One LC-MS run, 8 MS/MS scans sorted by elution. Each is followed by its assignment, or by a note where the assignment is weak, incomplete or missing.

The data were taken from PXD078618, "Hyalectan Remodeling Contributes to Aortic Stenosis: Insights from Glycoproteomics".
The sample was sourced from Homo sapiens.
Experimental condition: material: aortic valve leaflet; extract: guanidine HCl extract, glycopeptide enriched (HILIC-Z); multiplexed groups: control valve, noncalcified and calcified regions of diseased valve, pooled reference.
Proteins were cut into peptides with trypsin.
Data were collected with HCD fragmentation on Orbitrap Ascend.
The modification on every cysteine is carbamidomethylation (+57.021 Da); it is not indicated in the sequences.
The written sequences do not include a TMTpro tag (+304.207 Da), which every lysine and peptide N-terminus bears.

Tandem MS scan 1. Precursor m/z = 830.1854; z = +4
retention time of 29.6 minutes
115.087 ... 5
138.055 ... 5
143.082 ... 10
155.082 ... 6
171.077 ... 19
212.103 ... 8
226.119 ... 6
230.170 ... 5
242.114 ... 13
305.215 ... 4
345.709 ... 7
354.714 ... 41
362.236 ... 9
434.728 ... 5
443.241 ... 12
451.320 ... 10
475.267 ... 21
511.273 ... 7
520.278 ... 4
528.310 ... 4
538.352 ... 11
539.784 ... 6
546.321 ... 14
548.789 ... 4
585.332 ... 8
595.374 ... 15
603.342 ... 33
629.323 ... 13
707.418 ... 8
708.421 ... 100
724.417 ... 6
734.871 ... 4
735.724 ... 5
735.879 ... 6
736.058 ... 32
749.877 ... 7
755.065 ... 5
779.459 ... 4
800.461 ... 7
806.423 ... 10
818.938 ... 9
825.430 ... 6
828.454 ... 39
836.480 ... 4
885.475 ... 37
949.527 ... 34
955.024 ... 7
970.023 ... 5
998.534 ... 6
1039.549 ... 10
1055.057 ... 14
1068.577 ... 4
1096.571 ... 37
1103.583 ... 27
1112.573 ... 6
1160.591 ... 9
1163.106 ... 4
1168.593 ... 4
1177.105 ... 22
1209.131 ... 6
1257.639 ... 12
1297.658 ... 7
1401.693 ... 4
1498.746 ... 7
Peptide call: GPSGPQGPGGP[+15.9949]P[+15.9949]GP[+15.9949]KGNSGEP[+15.9949]GAP[+15.9949]GSK
Confidence in the match: 75%
Neutral mass: 3316.712 Da
Marked peaks:
115.087 ... 5 = unknown
138.055 ... 5 = unknown
143.082 ... 10 = internal GP[+15.9949]-CO
155.082 ... 6 = internal GP
171.077 ... 19 = internal GP[+15.9949]
212.103 ... 8 = internal GPG
226.119 ... 6 = internal PQ
230.170 ... 5 = unknown
242.114 ... 13 = internal PSG
305.215 ... 4 = tag ion
345.709 ... 7 = y4-H2O++
354.714 ... 41 = y4++
362.236 ... 9 = b1+
434.728 ... 5 = unknown
443.241 ... 12 = unknown
451.320 ... 10 = y1+
475.267 ... 21 = y7++
511.273 ... 7 = unknown
520.278 ... 4 = unknown
528.310 ... 4 = b3-H2O+
538.352 ... 11 = y2+
539.784 ... 6 = y8++
546.321 ... 14 = b3+
548.789 ... 4 = unknown
585.332 ... 8 = b4-H2O+
595.374 ... 15 = y3+
603.342 ... 33 = b4+
629.323 ... 13 = unknown
707.418 ... 8 = unknown
708.421 ... 100 = y4+
724.417 ... 6 = unknown
734.871 ... 4 = unknown
735.724 ... 5 = unknown
735.879 ... 6 = unknown
736.058 ... 32 = unknown
749.877 ... 7 = unknown
755.065 ... 5 = unknown
779.459 ... 4 = y5+
800.461 ... 7 = a6+
806.423 ... 10 = unknown
818.938 ... 9 = unknown
825.430 ... 6 = unknown
828.454 ... 39 = b6+
836.480 ... 4 = y6+
885.475 ... 37 = b7+
949.527 ... 34 = y7+
955.024 ... 7 = unknown
970.023 ... 5 = y14++
998.534 ... 6 = y15++
1039.549 ... 10 = b9+
1055.057 ... 14 = y16++
1068.577 ... 4 = a10+
1096.571 ... 37 = b10+
1103.583 ... 27 = unknown
1112.573 ... 6 = unknown
1160.591 ... 9 = unknown
1163.106 ... 4 = unknown
1168.593 ... 4 = y19++
1177.105 ... 22 = unknown
1209.131 ... 6 = unknown
1257.639 ... 12 = unknown
1297.658 ... 7 = unknown
1401.693 ... 4 = unknown
1498.746 ... 7 = unknown

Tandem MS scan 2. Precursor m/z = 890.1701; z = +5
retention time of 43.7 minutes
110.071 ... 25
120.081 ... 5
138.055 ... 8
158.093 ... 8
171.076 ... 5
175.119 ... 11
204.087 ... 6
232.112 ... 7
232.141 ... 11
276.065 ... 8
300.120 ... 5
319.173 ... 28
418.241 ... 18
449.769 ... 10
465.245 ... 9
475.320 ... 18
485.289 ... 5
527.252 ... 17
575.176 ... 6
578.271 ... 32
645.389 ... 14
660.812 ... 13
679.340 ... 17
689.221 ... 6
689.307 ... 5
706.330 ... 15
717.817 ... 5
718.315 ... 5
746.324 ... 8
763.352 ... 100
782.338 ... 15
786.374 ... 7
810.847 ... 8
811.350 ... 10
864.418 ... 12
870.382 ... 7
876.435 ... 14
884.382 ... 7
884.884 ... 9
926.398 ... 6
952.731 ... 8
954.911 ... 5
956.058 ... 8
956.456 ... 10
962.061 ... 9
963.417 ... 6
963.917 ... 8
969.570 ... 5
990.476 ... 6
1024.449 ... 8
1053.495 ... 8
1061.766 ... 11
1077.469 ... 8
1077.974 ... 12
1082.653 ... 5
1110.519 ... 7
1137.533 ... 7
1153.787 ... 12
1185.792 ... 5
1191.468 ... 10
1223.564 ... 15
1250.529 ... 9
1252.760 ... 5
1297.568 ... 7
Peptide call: CVDGQCICHEGFTGLDCGQHSCPSDCNNLGQCVSGR isolated at M+1
Confidence in the match: 55%
Also possible: CVDGQCICHEGFTGLDCGQHSCPSDCN[+0.9840]NLGQCVSGR (confidence 15%); CVDGQCICHEGFTGLDCGQ[+0.9840]HSCPSDCNNLGQCVSGR (confidence 10%)
Neutral mass: 4445.814 Da (M+1 peak)
Marked peaks (top candidate):
110.071 ... 25 = imm. H
120.081 ... 5 = imm. F
138.055 ... 8 = unknown
158.093 ... 8 = y1-NH3+
171.076 ... 5 = unknown
175.119 ... 11 = y1+
204.087 ... 6 = unknown
232.112 ... 7 = unknown
232.141 ... 11 = y2+
276.065 ... 8 = internal DC
300.120 ... 5 = internal PSD
319.173 ... 28 = y3+
418.241 ... 18 = y4+
449.769 ... 10 = unknown
465.245 ... 9 = b1+
475.320 ... 18 = unknown
485.289 ... 5 = unknown
527.252 ... 17 = unknown
575.176 ... 6 = unknown
578.271 ... 32 = y5+
645.389 ... 14 = unknown
660.812 ... 13 = unknown
679.340 ... 17 = b3+
689.221 ... 6 = unknown
689.307 ... 5 = y6-NH3+
706.330 ... 15 = y6+
717.817 ... 5 = b9++
718.315 ... 5 = b9++ iso1
746.324 ... 8 = y7-NH3+
763.352 ... 100 = y7+
782.338 ... 15 = b10++
786.374 ... 7 = unknown
810.847 ... 8 = b11++
811.350 ... 10 = b11++ iso1
864.418 ... 12 = b5+
870.382 ... 7 = unknown
876.435 ... 14 = y8+
884.382 ... 7 = b12++
884.884 ... 9 = b12++ iso1
926.398 ... 6 = b13-NH3++
952.731 ... 8 = unknown
954.911 ... 5 = b14-NH3++
956.058 ... 8 = unknown
956.456 ... 10 = unknown
962.061 ... 9 = unknown
963.417 ... 6 = b14++
963.917 ... 8 = b14++ iso1
969.570 ... 5 = unknown
990.476 ... 6 = y9+
1024.449 ... 8 = b6+
1053.495 ... 8 = unknown
1061.766 ... 11 = unknown
1077.469 ... 8 = b16++
1077.974 ... 12 = b16++ iso1
1082.653 ... 5 = unknown
1110.519 ... 7 = unknown
1137.533 ... 7 = b7+
1153.787 ... 12 = unknown
1185.792 ... 5 = unknown
1191.468 ... 10 = unknown
1223.564 ... 15 = unknown
1250.529 ... 9 = unknown
1252.760 ... 5 = unknown
1297.568 ... 7 = b8+

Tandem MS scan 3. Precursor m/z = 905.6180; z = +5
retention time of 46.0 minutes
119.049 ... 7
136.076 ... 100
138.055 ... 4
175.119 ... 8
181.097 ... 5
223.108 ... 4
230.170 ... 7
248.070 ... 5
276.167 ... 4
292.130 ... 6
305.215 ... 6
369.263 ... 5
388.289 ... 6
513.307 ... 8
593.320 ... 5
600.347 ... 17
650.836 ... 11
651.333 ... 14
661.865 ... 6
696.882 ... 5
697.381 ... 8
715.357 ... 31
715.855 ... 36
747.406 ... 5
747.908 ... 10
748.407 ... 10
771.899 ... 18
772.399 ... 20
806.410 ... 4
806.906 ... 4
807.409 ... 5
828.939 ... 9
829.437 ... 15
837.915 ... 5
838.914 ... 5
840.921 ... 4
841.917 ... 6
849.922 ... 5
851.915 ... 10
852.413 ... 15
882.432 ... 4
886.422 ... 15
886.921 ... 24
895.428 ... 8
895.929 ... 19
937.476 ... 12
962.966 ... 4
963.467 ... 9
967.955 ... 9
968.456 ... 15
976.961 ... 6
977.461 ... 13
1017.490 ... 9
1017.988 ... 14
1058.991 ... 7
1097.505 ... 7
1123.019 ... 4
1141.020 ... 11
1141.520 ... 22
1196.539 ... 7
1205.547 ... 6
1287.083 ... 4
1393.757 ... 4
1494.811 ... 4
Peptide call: KCQCDELCSYYQSCCTDYTAECKPQ[+0.9840]VTR
Confidence in the match: 50%
Neutral mass: 4523.054 Da
Marked peaks:
119.049 ... 7 = unknown
136.076 ... 100 = imm. Y
138.055 ... 4 = unknown
175.119 ... 8 = y1+
181.097 ... 5 = unknown
223.108 ... 4 = unknown
230.170 ... 7 = unknown
248.070 ... 5 = internal CS
276.167 ... 4 = y2+
292.130 ... 6 = internal YQ
305.215 ... 6 = tag ion
369.263 ... 5 = b1++
388.289 ... 6 = unknown
513.307 ... 8 = b3++
593.320 ... 5 = b4++
600.347 ... 17 = unknown
650.836 ... 11 = b5++
651.333 ... 14 = b5++ iso1
661.865 ... 6 = y8++
696.882 ... 5 = unknown
697.381 ... 8 = y9++
715.357 ... 31 = b6++
715.855 ... 36 = b6++ iso1
747.406 ... 5 = unknown
747.908 ... 10 = y10++
748.407 ... 10 = y10++ iso1
771.899 ... 18 = b7++
772.399 ... 20 = b7++ iso1
806.410 ... 4 = unknown
806.906 ... 4 = unknown
807.409 ... 5 = unknown
828.939 ... 9 = unknown
829.437 ... 15 = y11++
837.915 ... 5 = unknown
838.914 ... 5 = unknown
840.921 ... 4 = unknown
841.917 ... 6 = unknown
849.922 ... 5 = unknown
851.915 ... 10 = b8++
852.413 ... 15 = b8++ iso1
882.432 ... 4 = unknown
886.422 ... 15 = b9-H2O++
886.921 ... 24 = b9-NH3++
895.428 ... 8 = b9++
895.929 ... 19 = unknown
937.476 ... 12 = y13++
962.966 ... 4 = unknown
963.467 ... 9 = unknown
967.955 ... 9 = b10-H2O++
968.456 ... 15 = b10-NH3++
976.961 ... 6 = b10++
977.461 ... 13 = b10++ iso1
1017.490 ... 9 = y14++
1017.988 ... 14 = y14++ iso1
1058.991 ... 7 = unknown
1097.505 ... 7 = y15++
1123.019 ... 4 = unknown
1141.020 ... 11 = y16++
1141.520 ... 22 = y16++ iso1
1196.539 ... 7 = y17-NH3++
1205.547 ... 6 = unknown
1287.083 ... 4 = unknown
1393.757 ... 4 = y9+
1494.811 ... 4 = y10+

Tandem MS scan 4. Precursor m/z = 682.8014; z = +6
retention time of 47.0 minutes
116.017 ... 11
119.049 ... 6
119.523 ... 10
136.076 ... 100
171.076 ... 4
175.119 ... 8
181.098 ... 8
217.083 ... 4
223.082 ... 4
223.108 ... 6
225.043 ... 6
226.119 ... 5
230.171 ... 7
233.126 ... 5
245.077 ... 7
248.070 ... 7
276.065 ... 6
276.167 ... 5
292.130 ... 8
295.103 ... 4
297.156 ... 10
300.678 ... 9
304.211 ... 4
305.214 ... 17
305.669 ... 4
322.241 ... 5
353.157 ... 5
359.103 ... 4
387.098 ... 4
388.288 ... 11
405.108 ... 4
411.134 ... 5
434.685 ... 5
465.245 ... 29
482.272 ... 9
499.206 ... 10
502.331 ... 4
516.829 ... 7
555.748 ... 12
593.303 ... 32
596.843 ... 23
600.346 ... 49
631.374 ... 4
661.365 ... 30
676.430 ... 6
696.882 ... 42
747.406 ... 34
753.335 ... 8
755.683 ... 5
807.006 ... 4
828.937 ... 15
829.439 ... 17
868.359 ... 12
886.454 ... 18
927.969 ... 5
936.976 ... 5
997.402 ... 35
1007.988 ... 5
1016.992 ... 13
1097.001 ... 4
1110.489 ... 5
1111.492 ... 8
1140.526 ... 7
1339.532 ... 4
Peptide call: CQCDELCSYYQSCCTDYTAECKPQVTR isolated at M+1
Confidence in the match: 98%
Theoretical neutral mass: 4089.7591 Da; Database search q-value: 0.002; Neutral mass: 4090.765 Da (M+1 peak)
Marked peaks:
116.017 ... 11 = unknown
119.049 ... 6 = unknown
119.523 ... 10 = unknown
136.076 ... 100 = imm. Y
171.076 ... 4 = unknown
175.119 ... 8 = y1+
181.098 ... 8 = unknown
217.083 ... 4 = internal TD
223.082 ... 4 = unknown
223.108 ... 6 = unknown
225.043 ... 6 = unknown
226.119 ... 5 = internal PQ
230.171 ... 7 = unknown
233.126 ... 5 = unknown
245.077 ... 7 = internal DE
248.070 ... 7 = internal CS
276.065 ... 6 = internal CD
276.167 ... 5 = y2+
292.130 ... 8 = internal YQ
295.103 ... 4 = unknown
297.156 ... 10 = unknown
300.678 ... 9 = y5++
304.211 ... 4 = unknown
305.214 ... 17 = tag ion
305.669 ... 4 = unknown
322.241 ... 5 = unknown
353.157 ... 5 = unknown
359.103 ... 4 = unknown
387.098 ... 4 = internal CDE-H2O
388.288 ... 11 = unknown
405.108 ... 4 = internal CDE
411.134 ... 5 = internal CSY
434.685 ... 5 = unknown
465.245 ... 29 = b1+
482.272 ... 9 = unknown
499.206 ... 10 = unknown
502.331 ... 4 = unknown
516.829 ... 7 = y6++
555.748 ... 12 = unknown
593.303 ... 32 = b2+
596.843 ... 23 = y7++
600.346 ... 49 = y5+
631.374 ... 4 = unknown
661.365 ... 30 = y8++
676.430 ... 6 = unknown
696.882 ... 42 = y9++
747.406 ... 34 = y10++
753.335 ... 8 = b3+
755.683 ... 5 = unknown
807.006 ... 4 = unknown
828.937 ... 15 = y11++
829.439 ... 17 = y11++ iso1
868.359 ... 12 = b4+
886.454 ... 18 = y12++
927.969 ... 5 = y13-H2O++
936.976 ... 5 = y13++
997.402 ... 35 = b5+
1007.988 ... 5 = y14-H2O++
1016.992 ... 13 = y14++
1097.001 ... 4 = y15++
1110.489 ... 5 = b6+
1111.492 ... 8 = b6+ iso1
1140.526 ... 7 = y16++
1339.532 ... 4 = b8-H2O+

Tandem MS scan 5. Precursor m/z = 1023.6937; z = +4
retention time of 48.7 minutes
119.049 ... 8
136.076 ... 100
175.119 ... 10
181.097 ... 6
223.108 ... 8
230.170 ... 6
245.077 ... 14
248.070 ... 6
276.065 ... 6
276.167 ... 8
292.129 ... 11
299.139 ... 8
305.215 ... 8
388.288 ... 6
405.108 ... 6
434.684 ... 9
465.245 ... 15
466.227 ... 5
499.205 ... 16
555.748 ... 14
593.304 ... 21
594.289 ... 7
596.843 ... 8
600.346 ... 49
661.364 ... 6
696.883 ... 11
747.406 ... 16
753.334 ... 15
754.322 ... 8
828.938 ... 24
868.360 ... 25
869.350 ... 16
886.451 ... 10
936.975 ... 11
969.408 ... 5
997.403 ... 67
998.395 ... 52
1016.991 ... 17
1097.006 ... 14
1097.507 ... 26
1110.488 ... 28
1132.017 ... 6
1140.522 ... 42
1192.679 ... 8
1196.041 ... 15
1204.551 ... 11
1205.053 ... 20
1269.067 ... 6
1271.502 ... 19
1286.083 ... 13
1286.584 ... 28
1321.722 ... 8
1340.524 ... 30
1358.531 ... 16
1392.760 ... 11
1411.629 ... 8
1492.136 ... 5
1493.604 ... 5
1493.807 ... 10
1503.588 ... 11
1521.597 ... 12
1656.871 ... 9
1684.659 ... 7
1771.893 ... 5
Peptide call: unidentified
Neutral mass: 4090.746 Da

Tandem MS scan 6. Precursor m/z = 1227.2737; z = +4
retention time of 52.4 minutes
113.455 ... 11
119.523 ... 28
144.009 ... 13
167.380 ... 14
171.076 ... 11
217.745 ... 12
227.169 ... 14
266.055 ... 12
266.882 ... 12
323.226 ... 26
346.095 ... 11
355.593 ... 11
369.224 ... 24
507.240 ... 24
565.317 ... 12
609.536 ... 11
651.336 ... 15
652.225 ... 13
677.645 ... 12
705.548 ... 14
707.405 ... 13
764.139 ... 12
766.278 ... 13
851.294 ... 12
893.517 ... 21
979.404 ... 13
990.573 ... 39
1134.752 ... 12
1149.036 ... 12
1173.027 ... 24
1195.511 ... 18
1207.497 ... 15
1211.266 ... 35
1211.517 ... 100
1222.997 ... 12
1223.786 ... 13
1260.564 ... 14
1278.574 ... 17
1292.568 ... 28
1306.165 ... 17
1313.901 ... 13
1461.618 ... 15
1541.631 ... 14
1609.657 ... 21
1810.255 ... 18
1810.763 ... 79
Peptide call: CVSTNM[+15.9949]CIPASFHCDEESDCPDRSDEFGCMPPQVVTPPR isolated at M+1
Confidence in the match: 55%
Neutral mass: 4905.066 Da (M+1 peak)
Marked peaks:
113.455 ... 11 = unknown
119.523 ... 28 = unknown
144.009 ... 13 = unknown
167.380 ... 14 = unknown
171.076 ... 11 = unknown
217.745 ... 12 = unknown
227.169 ... 14 = unknown
266.055 ... 12 = unknown
266.882 ... 12 = unknown
323.226 ... 26 = unknown
346.095 ... 11 = unknown
355.593 ... 11 = unknown
369.224 ... 24 = y3+
507.240 ... 24 = unknown
565.317 ... 12 = unknown
609.536 ... 11 = unknown
651.336 ... 15 = unknown
652.225 ... 13 = unknown
677.645 ... 12 = unknown
705.548 ... 14 = unknown
707.405 ... 13 = unknown
764.139 ... 12 = unknown
766.278 ... 13 = unknown
851.294 ... 12 = unknown
893.517 ... 21 = y8+
979.404 ... 13 = unknown
990.573 ... 39 = y9+
1134.752 ... 12 = unknown
1149.036 ... 12 = unknown
1173.027 ... 24 = y20++
1195.511 ... 18 = unknown
1207.497 ... 15 = unknown
1211.266 ... 35 = unknown
1211.517 ... 100 = unknown
1222.997 ... 12 = unknown
1223.786 ... 13 = unknown
1260.564 ... 14 = unknown
1278.574 ... 17 = unknown
1292.568 ... 28 = unknown
1306.165 ... 17 = unknown
1313.901 ... 13 = unknown
1461.618 ... 15 = unknown
1541.631 ... 14 = unknown
1609.657 ... 21 = unknown
1810.255 ... 18 = y31++
1810.763 ... 79 = y31++ iso1

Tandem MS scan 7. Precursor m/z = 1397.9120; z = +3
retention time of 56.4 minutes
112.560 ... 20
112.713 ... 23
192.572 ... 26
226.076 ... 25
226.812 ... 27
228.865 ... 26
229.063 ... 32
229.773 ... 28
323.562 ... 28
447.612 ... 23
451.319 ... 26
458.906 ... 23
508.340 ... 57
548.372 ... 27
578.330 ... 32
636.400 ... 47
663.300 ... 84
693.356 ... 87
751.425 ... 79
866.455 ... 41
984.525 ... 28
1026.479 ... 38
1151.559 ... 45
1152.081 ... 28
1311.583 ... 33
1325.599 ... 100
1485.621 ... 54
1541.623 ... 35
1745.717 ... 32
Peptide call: CIDGQCICDDGFTGEDCSQLACPSDCN[+0.9840]DQGK
Confidence in the match: 90%
Theoretical neutral mass: 4190.7187 Da; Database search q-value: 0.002; Neutral mass: 4190.714 Da
Marked peaks:
112.560 ... 20 = unknown
112.713 ... 23 = unknown
192.572 ... 26 = unknown
226.076 ... 25 = unknown
226.812 ... 27 = unknown
228.865 ... 26 = unknown
229.063 ... 32 = unknown
229.773 ... 28 = unknown
323.562 ... 28 = unknown
447.612 ... 23 = unknown
451.319 ... 26 = y1+
458.906 ... 23 = unknown
508.340 ... 57 = y2+
548.372 ... 27 = unknown
578.330 ... 32 = b2+
636.400 ... 47 = y3+
663.300 ... 84 = y9++
693.356 ... 87 = b3+
751.425 ... 79 = y4+
866.455 ... 41 = y5+
984.525 ... 28 = unknown
1026.479 ... 38 = y6+
1151.559 ... 45 = b7+
1152.081 ... 28 = unknown
1311.583 ... 33 = b8+
1325.599 ... 100 = y9+
1485.621 ... 54 = y10+
1541.623 ... 35 = b10+
1745.717 ... 32 = b12+

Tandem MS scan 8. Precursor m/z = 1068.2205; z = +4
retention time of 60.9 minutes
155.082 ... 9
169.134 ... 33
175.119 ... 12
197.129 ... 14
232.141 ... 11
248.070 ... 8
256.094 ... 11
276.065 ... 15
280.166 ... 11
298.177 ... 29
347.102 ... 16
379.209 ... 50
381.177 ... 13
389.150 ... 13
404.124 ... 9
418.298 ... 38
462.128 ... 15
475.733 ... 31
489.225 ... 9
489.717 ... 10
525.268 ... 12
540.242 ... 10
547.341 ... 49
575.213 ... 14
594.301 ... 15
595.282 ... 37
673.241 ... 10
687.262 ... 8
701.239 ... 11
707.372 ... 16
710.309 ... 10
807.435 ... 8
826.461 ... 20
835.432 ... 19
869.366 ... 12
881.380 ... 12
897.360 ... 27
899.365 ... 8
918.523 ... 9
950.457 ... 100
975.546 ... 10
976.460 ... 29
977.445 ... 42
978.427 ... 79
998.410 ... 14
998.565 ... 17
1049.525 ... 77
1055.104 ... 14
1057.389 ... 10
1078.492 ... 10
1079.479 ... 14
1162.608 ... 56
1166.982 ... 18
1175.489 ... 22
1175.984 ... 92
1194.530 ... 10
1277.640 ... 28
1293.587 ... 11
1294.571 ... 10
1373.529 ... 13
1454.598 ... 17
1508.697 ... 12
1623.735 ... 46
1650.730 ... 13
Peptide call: IECQDVLDCADPVTPPGECCPVCSQTPGGGN[+0.9840]TNFGR
Confidence in the match: 60%
Also possible: IECQDVLDCADPVTPPGECCPVCSQTPGGGNTN[+0.9840]FGR (confidence 35%)
These differ only in where the modification sits.
Neutral mass: 4268.853 Da
Marked peaks (top candidate):
155.082 ... 9 = internal PG
169.134 ... 33 = internal PV-CO
175.119 ... 12 = y1+
197.129 ... 14 = internal PV
232.141 ... 11 = y2+
248.070 ... 8 = internal CS
256.094 ... 11 = unknown
276.065 ... 15 = internal DC
280.166 ... 11 = internal PVT-H2O
298.177 ... 29 = internal PVT
347.102 ... 16 = internal DCA
379.209 ... 50 = y3+
381.177 ... 13 = internal PPGE
389.150 ... 13 = internal LDC
404.124 ... 9 = internal CQD
418.298 ... 38 = b1+
462.128 ... 15 = internal DCAD
475.733 ... 31 = unknown
489.225 ... 9 = y10++
489.717 ... 10 = unknown
525.268 ... 12 = unknown
540.242 ... 10 = unknown
547.341 ... 49 = b2+
575.213 ... 14 = unknown
594.301 ... 15 = y5+
595.282 ... 37 = unknown
673.241 ... 10 = unknown
687.262 ... 8 = unknown
701.239 ... 11 = internal PPGECC
707.372 ... 16 = b3+
710.309 ... 10 = unknown
807.435 ... 8 = a4+
826.461 ... 20 = unknown
835.432 ... 19 = b4+
869.366 ... 12 = unknown
881.380 ... 12 = unknown
897.360 ... 27 = unknown
899.365 ... 8 = unknown
918.523 ... 9 = unknown
950.457 ... 100 = b5+
975.546 ... 10 = unknown
976.460 ... 29 = unknown
977.445 ... 42 = y10+
978.427 ... 79 = unknown
998.410 ... 14 = unknown
998.565 ... 17 = unknown
1049.525 ... 77 = b6+
1055.104 ... 14 = unknown
1057.389 ... 10 = unknown
1078.492 ... 10 = y11+
1079.479 ... 14 = unknown
1162.608 ... 56 = b7+
1166.982 ... 18 = y22-NH3++
1175.489 ... 22 = y22++
1175.984 ... 92 = unknown
1194.530 ... 10 = unknown
1277.640 ... 28 = b8+
1293.587 ... 11 = y13+
1294.571 ... 10 = unknown
1373.529 ... 13 = unknown
1454.598 ... 17 = unknown
1508.697 ... 12 = b10+
1623.735 ... 46 = b11+
1650.730 ... 13 = unknown